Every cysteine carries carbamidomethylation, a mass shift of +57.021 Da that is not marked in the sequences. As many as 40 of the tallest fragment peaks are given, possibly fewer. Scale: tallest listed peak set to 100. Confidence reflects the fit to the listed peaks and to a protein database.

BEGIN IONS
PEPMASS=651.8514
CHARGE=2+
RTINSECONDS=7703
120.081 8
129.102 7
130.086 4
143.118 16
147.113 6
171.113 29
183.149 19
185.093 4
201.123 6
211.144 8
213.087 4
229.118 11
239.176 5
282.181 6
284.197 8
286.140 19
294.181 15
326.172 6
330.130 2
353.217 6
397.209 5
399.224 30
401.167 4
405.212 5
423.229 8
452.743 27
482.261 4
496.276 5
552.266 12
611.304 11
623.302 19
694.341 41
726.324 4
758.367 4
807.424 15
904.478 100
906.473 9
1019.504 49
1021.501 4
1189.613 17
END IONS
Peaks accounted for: imm(F) at 120.08, y1-H2O+ at 129.10, y1-NH3+ at 130.09, a2+ at 143.12, y1+ at 147.11, b2+ at 171.11, internal PI-CO at 183.15, internal DP-CO at 185.09, internal ID-CO at 201.12, internal PI at 211.14, internal DP at 213.09, internal ID at 229.12, internal PIA at 282.18, b3+ at 284.20, internal GID at 286.14, y2+ at 294.18, internal IDP at 326.17, internal AEE at 330.13, internal PIAA at 353.22, internal DPIA at 397.21, b4+ at 399.22, internal AAEE at 401.17, y3-H2O+ at 405.21, y8++ at 452.74, internal PIAAE at 482.26, b5+ at 496.28, y4+ at 552.27, internal PIAAEE at 611.30, y5+ at 623.30, y6+ at 694.34, y7+ at 807.42, y8+ at 904.48, y9+ at 1019.50, y11+ at 1189.61
Call: LGIDPIAAEEFK
How sure: 0.99
Modifications: none
Theoretical neutral mass: 1301.6867 Da
Mass error: +1.2 ppm
Bonds covered: 10 of 11
Neutral mass: 1301.688 Da
Order taken from the database: none

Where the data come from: The sample material stems from Homo sapiens. Fragmentation method: HCD.